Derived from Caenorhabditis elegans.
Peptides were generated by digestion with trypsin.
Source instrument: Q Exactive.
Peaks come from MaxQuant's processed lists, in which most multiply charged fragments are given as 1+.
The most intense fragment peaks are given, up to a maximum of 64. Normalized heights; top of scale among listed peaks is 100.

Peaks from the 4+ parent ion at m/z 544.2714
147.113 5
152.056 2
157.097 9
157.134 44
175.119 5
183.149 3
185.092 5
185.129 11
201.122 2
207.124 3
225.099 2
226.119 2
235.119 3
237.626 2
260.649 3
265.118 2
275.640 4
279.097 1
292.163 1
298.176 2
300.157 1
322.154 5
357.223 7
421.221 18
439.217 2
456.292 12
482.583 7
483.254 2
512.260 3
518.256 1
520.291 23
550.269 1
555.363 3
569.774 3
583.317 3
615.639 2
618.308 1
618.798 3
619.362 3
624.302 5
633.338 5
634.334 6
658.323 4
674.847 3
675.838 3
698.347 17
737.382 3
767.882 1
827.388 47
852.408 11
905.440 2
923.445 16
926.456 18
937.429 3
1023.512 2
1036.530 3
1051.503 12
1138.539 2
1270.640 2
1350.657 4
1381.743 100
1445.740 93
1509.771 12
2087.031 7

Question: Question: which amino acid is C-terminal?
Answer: K, lysine.

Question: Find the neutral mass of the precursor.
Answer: Neutral mass: 2173.056 Da; formula: (m/z − 1.00728) × 4.

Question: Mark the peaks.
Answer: y1 at 147.113; a2 at 157.097; b2 at 185.092; y3 at 439.217; b11++ at 569.774; y5 at 624.302; y13-NH3++ at 698.347; y6 at 737.382; y7 at 852.408; y8-H2O at 905.440; y8 at 923.445; y9 at 1036.530; b11 at 1138.539; y11 at 1270.640; y14 at 1509.771; y19 at 2087.031

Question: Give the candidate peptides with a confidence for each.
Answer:
* SPQQSHPAAPHLADLANYEK 0.99

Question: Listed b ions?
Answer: b2 and b11.